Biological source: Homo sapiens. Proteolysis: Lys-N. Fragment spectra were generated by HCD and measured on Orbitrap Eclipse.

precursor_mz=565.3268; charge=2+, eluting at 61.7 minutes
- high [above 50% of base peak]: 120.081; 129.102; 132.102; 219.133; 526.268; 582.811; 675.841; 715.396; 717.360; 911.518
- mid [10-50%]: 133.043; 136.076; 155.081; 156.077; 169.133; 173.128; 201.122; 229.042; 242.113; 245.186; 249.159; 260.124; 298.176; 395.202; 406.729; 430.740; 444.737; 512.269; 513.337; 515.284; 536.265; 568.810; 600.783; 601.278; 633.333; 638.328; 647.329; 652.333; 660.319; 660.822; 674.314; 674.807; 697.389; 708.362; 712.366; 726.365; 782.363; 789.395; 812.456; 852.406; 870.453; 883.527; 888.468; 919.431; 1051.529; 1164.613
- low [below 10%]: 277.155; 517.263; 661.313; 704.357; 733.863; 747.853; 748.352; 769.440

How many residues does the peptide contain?
Residue count: 11.

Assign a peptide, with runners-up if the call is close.
KLTGISDPVTV (confidence 0.99)

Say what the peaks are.
ion	m/z
y2-H2O	201.122
y2	219.133
internal PVT	298.176
b8++	406.729
y5-H2O	512.269
b5	513.337
b7-H2O	697.389
b7	715.396
b8	812.456
y9-H2O	870.453
a9	883.527
y9	888.468
b9	911.518
Probable co-eluting peptide: KALSDHHVYLEGTLL (3+), giving y1 132.102, y2 245.186, b5 515.284, b7 789.395, b9 1051.529, b10 1164.613